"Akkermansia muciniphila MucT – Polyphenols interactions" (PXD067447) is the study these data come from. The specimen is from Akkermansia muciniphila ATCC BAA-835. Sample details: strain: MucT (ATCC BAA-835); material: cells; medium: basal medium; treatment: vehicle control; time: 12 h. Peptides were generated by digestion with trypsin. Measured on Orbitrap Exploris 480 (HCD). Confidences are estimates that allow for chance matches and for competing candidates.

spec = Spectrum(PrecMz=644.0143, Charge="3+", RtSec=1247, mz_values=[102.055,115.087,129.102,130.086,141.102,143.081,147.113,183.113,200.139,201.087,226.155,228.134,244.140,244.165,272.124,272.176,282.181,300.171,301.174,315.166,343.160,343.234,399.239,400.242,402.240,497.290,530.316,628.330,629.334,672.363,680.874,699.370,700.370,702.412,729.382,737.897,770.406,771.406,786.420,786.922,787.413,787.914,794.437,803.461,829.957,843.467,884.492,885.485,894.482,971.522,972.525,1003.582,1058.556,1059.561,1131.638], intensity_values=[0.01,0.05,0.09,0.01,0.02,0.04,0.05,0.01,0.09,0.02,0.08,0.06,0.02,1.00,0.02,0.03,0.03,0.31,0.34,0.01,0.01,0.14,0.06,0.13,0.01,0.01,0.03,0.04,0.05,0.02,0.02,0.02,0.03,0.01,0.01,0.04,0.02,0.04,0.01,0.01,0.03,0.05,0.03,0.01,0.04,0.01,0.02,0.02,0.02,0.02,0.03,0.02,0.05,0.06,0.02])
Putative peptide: AAEALNTQQSLTNKLAEK
Confidence in the match: 90%
Modified residues: none | Calculated mass: 1929.0167 Da | Precursor mass error: +2.3 ppm | Intensity explained: 16% | Cleavages seen: 10 of 17 | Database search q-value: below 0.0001 | Protein match: Thioredoxin domain-containing protein (Amuc_1484, B2UL33) | Protein's organism: Akkermansia muciniphila | Measured neutral mass: 1929.021 Da | Order taken from the database: T7-Q8, S10-L11, N13-E17
Marked peaks:
147.113: y1
702.412: y6
803.461: y7
402.240: y7^2
1003.582: y9
1131.638: y10
680.874: y12^2
737.897: y13^2
794.437: y14^2
829.957: y15^2
894.482: y16^2
143.081: b2
272.124: b3
343.160: b4
129.102: y1-H2O
130.086: y1-NH3
672.363: y12-NH3^2
729.382: y13-NH3^2
115.087: a2
102.055: imm(E)
Probable co-eluting peptide: NLSSLAAPETPGK [z=2] - b2 228.134, b3 315.166, y6 628.330, y7 699.370, y8 770.406